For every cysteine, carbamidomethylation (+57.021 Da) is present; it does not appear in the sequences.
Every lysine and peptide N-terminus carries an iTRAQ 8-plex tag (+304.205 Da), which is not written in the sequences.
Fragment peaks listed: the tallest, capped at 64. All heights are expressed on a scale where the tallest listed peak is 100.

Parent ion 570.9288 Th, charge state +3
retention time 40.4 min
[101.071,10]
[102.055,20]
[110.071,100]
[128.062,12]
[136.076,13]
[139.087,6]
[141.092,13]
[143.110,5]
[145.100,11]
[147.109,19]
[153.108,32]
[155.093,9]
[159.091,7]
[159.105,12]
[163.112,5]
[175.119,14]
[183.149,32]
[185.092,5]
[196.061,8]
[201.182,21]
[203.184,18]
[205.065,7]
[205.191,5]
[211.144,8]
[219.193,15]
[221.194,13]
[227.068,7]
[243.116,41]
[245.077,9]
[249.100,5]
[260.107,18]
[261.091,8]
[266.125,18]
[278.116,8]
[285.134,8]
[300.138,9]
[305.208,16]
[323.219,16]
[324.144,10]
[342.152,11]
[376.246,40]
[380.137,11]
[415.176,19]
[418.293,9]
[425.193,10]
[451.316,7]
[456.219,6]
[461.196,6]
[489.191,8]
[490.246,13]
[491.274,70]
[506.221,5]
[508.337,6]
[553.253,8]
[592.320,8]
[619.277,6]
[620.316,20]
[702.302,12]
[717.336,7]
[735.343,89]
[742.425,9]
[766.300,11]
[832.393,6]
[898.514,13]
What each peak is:
278.12,y2
415.18,y3
766.30,y6
376.25,b1
491.27,b2
620.32,b3
735.34,b4
832.39,b5
717.34,b10^2
260.11,y2-H2O
261.09,y2-NH3
702.30,y6-CH4SO
592.32,a3
342.15,internal GFH
489.19,internal M(ox)GFH
101.07,immonium Q
102.06,immonium E
110.07,immonium H
Call: ADEDPIM(ox)GFHQM
Confidence: 99%
Mods: oxidation on M7; Calculated mass: 1709.7696 Da; Intensity explained: 46%; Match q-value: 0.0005; Protein: Nuclear transport factor 2 (NUTF2, A0A452G0Y9); Organism: Capra hircus; Measured neutral mass: 1709.765 Da; Cleavage: one end was not made by the enzyme; Order not fixed by the main ion series: M7-F9, Q11-M12

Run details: Species: Capra hircus. The sample: strain: Anhui white goat; material: ovary; itraq mix: prepubertal and pubertal ovaries. Protein cleavage by trypsin. Which instrument? Q Exactive HF.